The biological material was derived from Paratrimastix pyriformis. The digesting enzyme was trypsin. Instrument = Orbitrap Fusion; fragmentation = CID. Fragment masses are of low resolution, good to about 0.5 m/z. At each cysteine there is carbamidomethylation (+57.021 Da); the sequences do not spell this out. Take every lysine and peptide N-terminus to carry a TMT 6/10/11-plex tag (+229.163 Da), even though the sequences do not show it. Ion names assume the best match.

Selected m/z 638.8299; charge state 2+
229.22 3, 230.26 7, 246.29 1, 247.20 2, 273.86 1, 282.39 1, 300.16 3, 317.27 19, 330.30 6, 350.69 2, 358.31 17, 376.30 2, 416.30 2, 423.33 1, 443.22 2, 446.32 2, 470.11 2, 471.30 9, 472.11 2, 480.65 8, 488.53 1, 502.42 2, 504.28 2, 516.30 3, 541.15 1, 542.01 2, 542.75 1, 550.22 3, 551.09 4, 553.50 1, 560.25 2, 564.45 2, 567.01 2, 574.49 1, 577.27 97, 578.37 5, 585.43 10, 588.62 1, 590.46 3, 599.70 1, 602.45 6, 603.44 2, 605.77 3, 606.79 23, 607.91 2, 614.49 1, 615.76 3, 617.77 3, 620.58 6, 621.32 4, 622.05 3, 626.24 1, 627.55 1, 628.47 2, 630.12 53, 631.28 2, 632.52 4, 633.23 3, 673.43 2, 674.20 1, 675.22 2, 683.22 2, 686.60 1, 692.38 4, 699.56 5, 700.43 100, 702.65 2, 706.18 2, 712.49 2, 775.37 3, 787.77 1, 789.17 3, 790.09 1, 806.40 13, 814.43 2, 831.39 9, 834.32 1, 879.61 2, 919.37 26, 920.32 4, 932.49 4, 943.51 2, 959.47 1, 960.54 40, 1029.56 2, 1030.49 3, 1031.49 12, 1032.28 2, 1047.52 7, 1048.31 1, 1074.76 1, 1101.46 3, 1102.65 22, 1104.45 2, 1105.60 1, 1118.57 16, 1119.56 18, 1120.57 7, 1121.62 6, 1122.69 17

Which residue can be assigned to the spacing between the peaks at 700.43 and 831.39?
The interval measures 130.96 and matches methionine (M), residue mass 131.04.

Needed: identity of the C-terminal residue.
Arginine (R).

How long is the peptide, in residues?
Number of residues: 9.

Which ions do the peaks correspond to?
317.27: y3 +AAR; 577.27: y5 +ME; 692.38: y6 +D; 806.40: y7 +N; 919.37: y8 +L; 358.31: b1 +Q; 471.30: b2 +L; 585.43: b3 +N; 700.43: b4 +D; 831.39: b5 +M; 960.54: b6 +E; 1031.49: b7 +A; 1102.65: b8 +A; 229.22: y2-NH3; 300.16: y3-NH3; 560.25: y5-NH3; 330.30: a1; 932.49: a6; 630.12: prec-H2O 2+; 472.11: b2 13C; 578.37: y5 13C; 920.32: y8 13C

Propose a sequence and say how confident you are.
  QLNDMEAAR | 0.99

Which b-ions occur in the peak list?
b1, b2, b3, b4, b5, b6, b7 and b8.

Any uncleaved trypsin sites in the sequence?
No missed sites.